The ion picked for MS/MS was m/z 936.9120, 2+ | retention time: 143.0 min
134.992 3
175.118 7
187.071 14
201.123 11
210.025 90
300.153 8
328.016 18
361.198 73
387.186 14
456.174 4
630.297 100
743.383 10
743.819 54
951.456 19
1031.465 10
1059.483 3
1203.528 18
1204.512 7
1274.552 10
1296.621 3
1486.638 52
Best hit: GELSPDAGDC[Carbamidomethyl]QLPGDWR (secure)
Modified residues: carbamidomethylation on C10
Chemical formula: C78H117N23O29S
Monoisotopic mass: 1871.8108 Da
Precursor error: -0.7 ppm
Share of listed intensity explained: 73%
Backbone bonds with an ion: 10 of 16
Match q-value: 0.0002
From protein: Probable ATP-binding protein YheS (yheS, Q88RD6)
Residues the ladder does not order: G1-E2, P5-D6, G8-D9, C10-Q11, P13-D15
Annotation:
134.992 3 none
175.118 7 y1
187.071 14 b2
201.123 11 int LS
210.025 90 none
300.153 8 b3
328.016 18 none
361.198 73 y2
387.186 14 b4
456.174 4 int PDAGD
630.297 100 y5
743.383 10 y6
743.819 54 y13++
951.456 19 none
1031.465 10 y8
1059.483 3 none
1203.528 18 y10
1204.512 7 none
1274.552 10 y11
1296.621 3 none
1486.638 52 y13

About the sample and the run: Species of origin: Pseudomonas putida KT2440. Sample details: strain: PaW85 (KT2440 isogenic); material: whole cells; genotype: rluA deletion; medium: M9 glucose + casamino acids; time: mid-log phase. Digestion protease: trypsin. The experiment used LTQ Orbitrap XL as its mass spectrometer.